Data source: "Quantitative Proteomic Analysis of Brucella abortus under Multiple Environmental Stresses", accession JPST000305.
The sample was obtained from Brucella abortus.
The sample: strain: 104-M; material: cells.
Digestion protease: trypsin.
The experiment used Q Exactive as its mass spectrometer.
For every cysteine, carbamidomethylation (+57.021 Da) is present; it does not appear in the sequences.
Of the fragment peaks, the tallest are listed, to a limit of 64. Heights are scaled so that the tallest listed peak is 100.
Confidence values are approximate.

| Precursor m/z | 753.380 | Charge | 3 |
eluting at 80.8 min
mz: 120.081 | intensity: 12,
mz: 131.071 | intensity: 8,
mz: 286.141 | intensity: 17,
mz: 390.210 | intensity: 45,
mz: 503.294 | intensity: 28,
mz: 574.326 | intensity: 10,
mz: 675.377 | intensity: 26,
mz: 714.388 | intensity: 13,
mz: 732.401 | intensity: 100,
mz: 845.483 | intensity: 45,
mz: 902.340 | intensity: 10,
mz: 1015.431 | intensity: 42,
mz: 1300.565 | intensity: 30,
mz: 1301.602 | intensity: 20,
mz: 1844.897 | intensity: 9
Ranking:
  TGQEEEGGGGLLGDIIGTALGTGR (probable)
Modified residues: none | Calculated mass: 2257.1186 Da | Explained intensity: 88% | Bond coverage: 9 of 23 | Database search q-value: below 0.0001 | Taxon: Brucella abortus | Measured neutral mass: 2257.118 Da
Peak labels: 286.14: internal-LGD, 390.21: y4, 503.29: y5, 574.33: y6, 675.38: y7, 714.39: y8-H2O, 732.40: y8, 845.48: y9, 902.34: b10, 1015.43: b11, 1300.57: b14